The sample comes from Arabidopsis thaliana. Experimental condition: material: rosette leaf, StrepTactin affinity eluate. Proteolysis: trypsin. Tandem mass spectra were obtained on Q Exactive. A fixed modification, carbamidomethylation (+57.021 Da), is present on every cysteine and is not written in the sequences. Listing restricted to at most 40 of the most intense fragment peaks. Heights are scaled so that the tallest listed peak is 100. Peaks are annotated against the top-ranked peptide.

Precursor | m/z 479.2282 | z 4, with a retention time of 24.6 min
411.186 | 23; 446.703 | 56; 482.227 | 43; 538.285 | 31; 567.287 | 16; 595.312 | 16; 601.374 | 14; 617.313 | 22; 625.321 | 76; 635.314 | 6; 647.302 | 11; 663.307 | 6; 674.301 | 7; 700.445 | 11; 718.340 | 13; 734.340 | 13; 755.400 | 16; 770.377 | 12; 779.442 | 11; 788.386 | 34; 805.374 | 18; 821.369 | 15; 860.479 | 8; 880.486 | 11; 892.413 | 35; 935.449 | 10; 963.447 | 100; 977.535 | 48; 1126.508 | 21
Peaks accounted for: {"411.186": "b8²⁺", "446.703": "b9²⁺", "482.227": "b10²⁺", "538.285": "y4", "625.321": "y5", "647.302": "int(PHHGFA)", "674.301": "b7", "770.377": "y6-H2O", "788.386": "y6", "821.369": "b8", "892.413": "b9", "935.449": "a10", "963.447": "b10", "1126.508": "b11"}
Peptide call: SASPHHGFAAYYSYVEK
ID confidence: very likely
Mods: none
Monoisotopic mass: 1912.8744 Da
Mass error: +4.8 ppm
Matched intensity: 67%
Observed mass: 1912.884 Da
Residues the ladder does not order: S1-G7, Y14-K17